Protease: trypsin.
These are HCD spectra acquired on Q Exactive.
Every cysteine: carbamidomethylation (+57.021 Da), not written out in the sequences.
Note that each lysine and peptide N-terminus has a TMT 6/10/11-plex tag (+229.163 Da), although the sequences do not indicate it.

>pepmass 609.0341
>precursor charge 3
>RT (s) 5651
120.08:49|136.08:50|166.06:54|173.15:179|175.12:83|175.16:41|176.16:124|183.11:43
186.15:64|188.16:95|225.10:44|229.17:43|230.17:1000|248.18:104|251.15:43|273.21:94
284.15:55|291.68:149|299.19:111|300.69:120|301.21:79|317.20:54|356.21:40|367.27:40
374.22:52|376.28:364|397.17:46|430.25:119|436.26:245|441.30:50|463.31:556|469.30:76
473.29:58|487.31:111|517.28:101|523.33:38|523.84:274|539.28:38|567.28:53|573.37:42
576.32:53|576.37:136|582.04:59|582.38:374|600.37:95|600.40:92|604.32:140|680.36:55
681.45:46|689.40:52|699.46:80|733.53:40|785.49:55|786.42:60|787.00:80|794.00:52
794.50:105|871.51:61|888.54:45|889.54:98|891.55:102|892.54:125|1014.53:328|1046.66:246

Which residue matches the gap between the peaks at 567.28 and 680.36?
The match is leucine or isoleucine (L/I): gap 113.08, residue mass 113.08.

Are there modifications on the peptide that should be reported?
Yes. Modification list: phosphorylation on S1.

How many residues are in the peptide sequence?
A total of 10 residues.

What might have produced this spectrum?
S[+79.9663]GILVPSEKK 99%

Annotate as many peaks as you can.
376.28	y1
733.53	y2
367.27	y2++
1046.66	y5
523.84	y5++
573.37	y6++
397.17	b1
567.28	b3
680.36	b4
356.21	b2-H3PO4
469.30	b3-H3PO4
582.38	b4-H3PO4
681.45	b5-H3PO4
539.28	a3
576.37	p-H3PO4+++
230.17	whole tag

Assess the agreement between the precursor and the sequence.
With a calculated m/z of 609.0316, the error comes to +4.1 ppm.

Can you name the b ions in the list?
b1, b3 and b4.

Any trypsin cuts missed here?
Total missed: 1 (after K9).

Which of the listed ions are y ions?
y1, y2, y5 and y6.